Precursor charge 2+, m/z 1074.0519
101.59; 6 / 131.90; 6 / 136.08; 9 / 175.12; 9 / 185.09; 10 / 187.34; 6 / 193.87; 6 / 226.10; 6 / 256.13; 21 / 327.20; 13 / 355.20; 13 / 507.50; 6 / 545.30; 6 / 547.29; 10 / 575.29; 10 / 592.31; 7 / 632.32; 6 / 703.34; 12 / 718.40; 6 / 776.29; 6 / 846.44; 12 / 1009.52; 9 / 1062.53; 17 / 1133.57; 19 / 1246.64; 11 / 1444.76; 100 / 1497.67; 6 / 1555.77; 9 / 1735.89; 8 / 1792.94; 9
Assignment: PSAVGYQPTLATDMGLLQER, probability 99%
Molecular formula: C93H151N25O31S
Calculated mass: 2146.0729 Da
Share of listed intensity explained: 77%
Backbone bonds with an ion: 12 of 19
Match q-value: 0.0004
Source protein: ATP synthase subunit beta, mitochondrial (ATP2, P00830)
Protein positions: 309-328
Measured neutral mass: 2146.089 Da
Peptide ends: one end was not made by the enzyme
Peaks accounted for:
* 175.12 = y1
* 545.30 = y4
* 846.44 = y7
* 1062.53 = y9
* 1133.57 = y10
* 1246.64 = y11
* 1444.76 = y13
* 1735.89 = y15
* 185.09 = b2
* 256.13 = b3
* 355.20 = b4
* 575.29 = b6
* 703.34 = b7
* 1555.77 = y14-NH3
* 327.20 = a4
* 547.29 = a6
* 136.08 = immonium Y

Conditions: The specimen is from Saccharomyces cerevisiae. Sample conditions: material: mitochondria; genotype: wild type; method: Orbitrap Exploris 480, DDA positive mode. Protein cleavage by trypsin. Method used for fragmentation: HCD.